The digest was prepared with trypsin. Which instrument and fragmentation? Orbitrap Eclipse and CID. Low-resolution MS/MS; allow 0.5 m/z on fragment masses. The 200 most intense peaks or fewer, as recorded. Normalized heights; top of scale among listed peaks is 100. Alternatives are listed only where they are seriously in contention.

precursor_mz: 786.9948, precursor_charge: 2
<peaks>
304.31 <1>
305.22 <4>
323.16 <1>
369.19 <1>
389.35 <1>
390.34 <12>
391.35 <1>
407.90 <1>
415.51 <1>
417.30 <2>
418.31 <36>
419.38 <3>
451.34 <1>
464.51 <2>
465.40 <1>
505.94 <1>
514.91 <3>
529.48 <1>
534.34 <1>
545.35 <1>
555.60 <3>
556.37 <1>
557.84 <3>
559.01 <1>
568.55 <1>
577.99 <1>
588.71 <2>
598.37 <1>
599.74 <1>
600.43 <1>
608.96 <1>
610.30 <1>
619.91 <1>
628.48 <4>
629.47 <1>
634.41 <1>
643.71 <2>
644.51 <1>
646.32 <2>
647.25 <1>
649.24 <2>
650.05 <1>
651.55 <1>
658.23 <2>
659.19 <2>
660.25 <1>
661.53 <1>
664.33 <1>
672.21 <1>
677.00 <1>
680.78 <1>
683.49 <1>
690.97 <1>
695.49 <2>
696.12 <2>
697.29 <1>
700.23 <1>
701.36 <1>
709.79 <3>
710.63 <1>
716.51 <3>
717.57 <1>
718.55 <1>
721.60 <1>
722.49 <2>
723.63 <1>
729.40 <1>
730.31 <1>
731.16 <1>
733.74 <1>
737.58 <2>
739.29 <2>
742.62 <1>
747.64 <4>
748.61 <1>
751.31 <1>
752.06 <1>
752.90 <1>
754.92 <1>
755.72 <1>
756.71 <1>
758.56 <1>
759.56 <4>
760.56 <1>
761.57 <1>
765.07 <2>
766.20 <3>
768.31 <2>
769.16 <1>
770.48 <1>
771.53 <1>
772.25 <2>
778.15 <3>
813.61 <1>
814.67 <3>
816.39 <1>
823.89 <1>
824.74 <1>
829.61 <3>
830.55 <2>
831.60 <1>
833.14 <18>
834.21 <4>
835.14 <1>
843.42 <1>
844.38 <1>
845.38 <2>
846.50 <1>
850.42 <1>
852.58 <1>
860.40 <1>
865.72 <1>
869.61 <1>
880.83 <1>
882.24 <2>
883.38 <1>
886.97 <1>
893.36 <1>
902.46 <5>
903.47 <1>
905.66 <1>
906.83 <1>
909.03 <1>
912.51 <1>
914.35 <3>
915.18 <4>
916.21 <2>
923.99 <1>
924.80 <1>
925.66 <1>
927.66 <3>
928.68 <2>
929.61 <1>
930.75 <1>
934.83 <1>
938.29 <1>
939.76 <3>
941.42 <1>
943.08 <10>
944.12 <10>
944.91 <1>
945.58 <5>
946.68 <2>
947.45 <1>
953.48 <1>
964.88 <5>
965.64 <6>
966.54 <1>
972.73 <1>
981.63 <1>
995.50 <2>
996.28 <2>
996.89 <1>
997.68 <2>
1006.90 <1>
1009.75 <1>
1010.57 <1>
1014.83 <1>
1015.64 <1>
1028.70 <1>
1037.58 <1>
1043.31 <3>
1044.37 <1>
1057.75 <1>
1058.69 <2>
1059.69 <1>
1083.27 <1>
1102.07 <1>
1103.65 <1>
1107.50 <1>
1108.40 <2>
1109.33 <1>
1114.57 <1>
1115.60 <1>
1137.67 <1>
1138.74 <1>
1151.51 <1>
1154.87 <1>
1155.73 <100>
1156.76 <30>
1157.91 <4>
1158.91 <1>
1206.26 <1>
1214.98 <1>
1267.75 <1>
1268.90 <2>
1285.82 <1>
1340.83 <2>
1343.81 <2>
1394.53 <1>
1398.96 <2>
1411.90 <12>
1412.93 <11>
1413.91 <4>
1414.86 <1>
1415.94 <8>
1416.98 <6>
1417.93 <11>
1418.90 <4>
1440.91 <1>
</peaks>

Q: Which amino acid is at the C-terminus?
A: That is arginine (R).

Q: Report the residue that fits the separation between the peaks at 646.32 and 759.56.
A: A difference of 113.24 is observed; it matches leucine or isoleucine (L/I), residue mass 113.08.

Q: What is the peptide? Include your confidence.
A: [+304.2071]-IPLWLTGSLLR - confident, 99%

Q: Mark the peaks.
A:
y6: 646.32
y7: 759.56
y8: 945.58
y10: 1155.73
b1: 418.31
b4: 814.67
a1: 390.34
parent-H2O++: 778.15
b1 isotope: 419.38
y6 isotope: 647.25
y7 isotope: 760.56
y8 isotope: 946.68
y10 isotope: 1156.76

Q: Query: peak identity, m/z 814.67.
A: mz=814.67; ion=b4; description=the first 4 residues (IPLW), charge 1+